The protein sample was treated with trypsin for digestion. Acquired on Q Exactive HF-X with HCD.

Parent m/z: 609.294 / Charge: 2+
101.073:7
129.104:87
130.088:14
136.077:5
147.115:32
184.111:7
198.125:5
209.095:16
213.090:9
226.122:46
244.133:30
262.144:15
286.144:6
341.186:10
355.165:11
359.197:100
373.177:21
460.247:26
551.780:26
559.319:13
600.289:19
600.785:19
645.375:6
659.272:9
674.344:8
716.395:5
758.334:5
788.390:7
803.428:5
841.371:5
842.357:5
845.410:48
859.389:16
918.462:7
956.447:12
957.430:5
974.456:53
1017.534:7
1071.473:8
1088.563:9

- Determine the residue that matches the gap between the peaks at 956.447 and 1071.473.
  With a residue mass of 115.027, aspartate (D) matches the gap of 115.026.

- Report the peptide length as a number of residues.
  The peptide has 11 residues.

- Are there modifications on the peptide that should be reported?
  No.

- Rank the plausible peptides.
  1. DKEGNDVTPDK: 0.99

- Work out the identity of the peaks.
  y1-H2O 129.104
y1-NH3 130.088
y1 147.115
int. PD 213.090
b2-H2O 226.122
b2 244.133
y2 262.144
y3-H2O 341.186
b3-H2O 355.165
y3 359.197
b3 373.177
y4 460.247
y10++ 551.780
y5 559.319
precursor-H2O++ 600.289
precursor-NH3++ 600.785
b6 659.272
y6 674.344
y7 788.390
b8-NH3 842.357
y8 845.410
b8 859.389
b9 956.447
y9-NH3 957.430
y9 974.456
b10 1071.473

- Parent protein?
  UPF0291 protein BTBSAS_100005 (BTBSAS_100005, A0A1D2LT98, Brochothrix thermosphacta), residues 54 to 64.

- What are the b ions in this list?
  b2, b3, b6, b8, b9 and b10.